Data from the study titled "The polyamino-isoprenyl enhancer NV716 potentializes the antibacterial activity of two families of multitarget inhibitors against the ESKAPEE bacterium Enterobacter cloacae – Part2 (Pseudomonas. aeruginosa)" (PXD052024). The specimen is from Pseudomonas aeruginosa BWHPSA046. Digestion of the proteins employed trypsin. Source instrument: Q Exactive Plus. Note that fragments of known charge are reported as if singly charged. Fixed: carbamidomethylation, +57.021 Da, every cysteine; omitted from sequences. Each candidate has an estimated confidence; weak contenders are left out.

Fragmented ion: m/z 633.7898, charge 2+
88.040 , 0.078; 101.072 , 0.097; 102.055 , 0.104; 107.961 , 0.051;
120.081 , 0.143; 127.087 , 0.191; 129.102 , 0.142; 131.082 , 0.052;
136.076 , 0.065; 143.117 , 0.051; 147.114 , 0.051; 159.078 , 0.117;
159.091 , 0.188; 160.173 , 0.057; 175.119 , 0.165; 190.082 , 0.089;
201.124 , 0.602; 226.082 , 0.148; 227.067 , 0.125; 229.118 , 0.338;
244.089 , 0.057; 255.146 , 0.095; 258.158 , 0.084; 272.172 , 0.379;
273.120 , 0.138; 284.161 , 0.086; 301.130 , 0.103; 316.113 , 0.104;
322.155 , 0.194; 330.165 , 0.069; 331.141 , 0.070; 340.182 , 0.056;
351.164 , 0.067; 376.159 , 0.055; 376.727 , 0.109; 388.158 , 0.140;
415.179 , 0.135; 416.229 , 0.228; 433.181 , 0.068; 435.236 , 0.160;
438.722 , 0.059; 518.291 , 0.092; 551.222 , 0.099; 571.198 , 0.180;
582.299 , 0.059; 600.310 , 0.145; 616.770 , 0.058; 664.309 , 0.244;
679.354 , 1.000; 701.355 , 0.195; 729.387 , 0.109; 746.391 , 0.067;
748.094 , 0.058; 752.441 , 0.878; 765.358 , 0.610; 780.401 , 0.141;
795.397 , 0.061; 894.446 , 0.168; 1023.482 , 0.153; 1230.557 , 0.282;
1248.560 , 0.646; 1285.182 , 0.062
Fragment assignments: 175.12 y1; 272.17 y2; 435.24 y3; 582.30 y4; 679.35 y5; 340.18 y5(2+); 780.40 y6; 894.45 y7; 1023.48 y8; 244.09 b2; 255.15 y2-NH3; 438.72 y7-H2O(2+); 226.08 b2-H2O; 227.07 b2-NH3; 571.20 b5-NH3; 101.07 a1; 88.04 Imm-D; 102.06 Imm-E; 120.08 Imm-F; 136.08 Imm-Y
Proposed peptides:
1) QDENTPFYPR: very high, 99%
PTMs: none
Formula: C56H79N15O19
Error: -2.1 ppm
Matched intensity: 32%
Bonds covered: 8 of 9
Protein match: GDP-mannose 4,6-dehydratase (gmd, Q51366)
Taxon: Pseudomonas aeruginosa
Order not fixed by the main ion series: Q1-D2